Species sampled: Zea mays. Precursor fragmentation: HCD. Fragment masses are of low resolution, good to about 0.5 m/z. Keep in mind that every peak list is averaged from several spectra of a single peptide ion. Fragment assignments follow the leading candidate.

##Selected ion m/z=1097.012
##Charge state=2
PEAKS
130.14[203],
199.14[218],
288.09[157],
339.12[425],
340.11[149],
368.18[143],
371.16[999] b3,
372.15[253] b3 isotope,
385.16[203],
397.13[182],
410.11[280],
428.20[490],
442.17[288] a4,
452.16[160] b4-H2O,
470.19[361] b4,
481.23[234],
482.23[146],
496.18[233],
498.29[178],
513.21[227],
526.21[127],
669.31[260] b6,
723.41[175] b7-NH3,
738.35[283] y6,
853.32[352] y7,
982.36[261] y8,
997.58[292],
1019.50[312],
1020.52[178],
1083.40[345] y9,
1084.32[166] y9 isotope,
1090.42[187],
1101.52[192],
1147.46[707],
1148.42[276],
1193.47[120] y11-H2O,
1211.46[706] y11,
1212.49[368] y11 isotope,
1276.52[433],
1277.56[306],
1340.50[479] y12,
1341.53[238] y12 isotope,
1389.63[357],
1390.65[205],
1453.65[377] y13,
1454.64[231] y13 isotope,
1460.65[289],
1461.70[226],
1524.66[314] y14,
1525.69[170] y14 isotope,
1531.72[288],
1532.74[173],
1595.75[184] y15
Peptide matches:
1. LEQVQAALEGATEDMDLM[Oxidation]GR: more likely than not, 65%
2. LEQVQAALEGATEDM[Oxidation]DLMGR: less likely, 35%